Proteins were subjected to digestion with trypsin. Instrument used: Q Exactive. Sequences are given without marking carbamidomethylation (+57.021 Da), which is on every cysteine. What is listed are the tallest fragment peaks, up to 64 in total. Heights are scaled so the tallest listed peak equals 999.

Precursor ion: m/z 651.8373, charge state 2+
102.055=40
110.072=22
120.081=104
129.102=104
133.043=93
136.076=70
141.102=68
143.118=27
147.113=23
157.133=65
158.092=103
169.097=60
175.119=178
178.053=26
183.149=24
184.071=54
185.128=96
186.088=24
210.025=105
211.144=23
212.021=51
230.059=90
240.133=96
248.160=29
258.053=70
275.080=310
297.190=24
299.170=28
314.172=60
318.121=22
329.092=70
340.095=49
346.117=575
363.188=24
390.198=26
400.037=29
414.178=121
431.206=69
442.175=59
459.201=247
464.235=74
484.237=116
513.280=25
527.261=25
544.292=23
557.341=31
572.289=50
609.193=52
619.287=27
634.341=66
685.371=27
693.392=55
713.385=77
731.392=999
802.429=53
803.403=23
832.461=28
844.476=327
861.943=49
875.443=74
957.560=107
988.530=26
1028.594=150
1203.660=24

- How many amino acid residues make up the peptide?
  The peptide has 12 residues.

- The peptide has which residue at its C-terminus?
  Lysine, symbol K.

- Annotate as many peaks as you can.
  [(147.113, "y1"), (248.160, "y2"), (363.188, "y3"), (464.235, "y4"), (634.341, "y6"), (731.392, "y7"), (844.476, "y8"), (957.560, "y9"), (1028.594, "y10"), (275.080, "b2"), (346.117, "b3"), (459.201, "b4"), (572.289, "b5"), (129.102, "y1-H2O"), (713.385, "y7-H2O"), (258.053, "b2-NH3"), (329.092, "b3-NH3"), (442.175, "b4-NH3"), (133.043, "a1"), (318.121, "a3"), (431.206, "a4"), (544.292, "a5"), (157.133, "int AL-CO"), (158.092, "int NA-CO"), (183.149, "int LP-CO"), (185.128, "int AL"), (186.088, "int NA"), (211.144, "int LP"), (299.170, "int NAL"), (484.237, "int PGLTD")]

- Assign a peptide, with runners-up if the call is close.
  CNALLPGLTDTK (almost certain, 99%)

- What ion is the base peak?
  Assignment for m/z 731.392: y7, i.e. the last 7 residues (PGLTDTK), charge 1+.

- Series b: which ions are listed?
  b2, b3, b4 and b5.